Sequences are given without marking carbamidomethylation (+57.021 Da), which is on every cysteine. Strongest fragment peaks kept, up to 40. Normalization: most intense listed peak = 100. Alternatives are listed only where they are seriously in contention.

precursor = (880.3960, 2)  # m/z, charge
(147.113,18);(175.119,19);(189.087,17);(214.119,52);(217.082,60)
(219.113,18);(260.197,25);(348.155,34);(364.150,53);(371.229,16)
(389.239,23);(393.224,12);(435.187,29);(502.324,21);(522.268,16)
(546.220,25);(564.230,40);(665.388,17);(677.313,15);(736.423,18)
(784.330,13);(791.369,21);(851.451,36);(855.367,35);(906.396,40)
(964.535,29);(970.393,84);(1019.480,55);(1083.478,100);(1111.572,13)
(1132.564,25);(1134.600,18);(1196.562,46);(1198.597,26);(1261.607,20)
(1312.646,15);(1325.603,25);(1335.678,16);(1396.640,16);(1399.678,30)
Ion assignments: 175.119 is y1, 393.224 is y3, 522.268 is y4, 784.330 is y6, 855.367 is y7, 970.393 is y8, 1083.478 is y9, 1196.562 is y10, 1325.603 is y11, 1396.640 is y12, 217.082 is b2, 364.150 is b3, 435.187 is b4, 564.230 is b5, 677.313 is b6, 791.369 is y7-CH4SO, 906.396 is y8-CH4SO, 1019.480 is y9-CH4SO, 1132.564 is y10-CH4SO, 1261.607 is y11-CH4SO, 546.220 is b5-H2O, 189.087 is a2, 219.113 is int(FA), 348.155 is int(EFA)
Proposed peptides:
1) SEFAEILDAM[Oxidation]DEAFR: 99%
PTMs: oxidation on M10
Elemental formula: C76H114N18O28S
Mass error: +0.2 ppm
Share of listed intensity explained: 69%
Bond coverage: 11 of 14
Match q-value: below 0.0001
Protein match: D-aminoacylase (H16_B1209, Q0K1X5)
Location: 224-238
Stretches of unproven order: S1-E2, M10-D11, A13-F14
Probably mixed in: GGVFSNSM[Oxidation]IDAYIELK [z=2] - 147.113 is y1, 214.119 is b3, 260.197 is y2, 389.239 is y3, 502.324 is y4, 665.388 is y5, 736.423 is y6, 851.451 is y7, 964.535 is y8, 1111.572 is y9, 1198.597 is y10, 1312.646 is y11, 1399.678 is y12

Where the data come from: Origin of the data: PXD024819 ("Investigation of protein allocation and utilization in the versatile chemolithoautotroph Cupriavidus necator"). Sample from Cupriavidus necator H16. The study asks how the chemolithoautotroph Cupriavidus necator H16 allocates its proteome across growth conditions. Cells were grown in chemostats limited by fructose, formate, succinate or ammonium, with the dilution (growth) rate raised stepwise from 0.05 to 0.25 per hour. Steady-state proteomes were quantified label-free and used to constrain a resource balance analysis model. Conditions of this sample: strain: H16 (DSM 428); genome: GCA_000009285.2; material: whole cells; setting: chemostat steady state; medium: minimal medium, ammonium limitation (fructose carbon source); dilution rate: 0.20 per hour. Cleaved with trypsin. Which instrument and fragmentation? Q Exactive HF and HCD.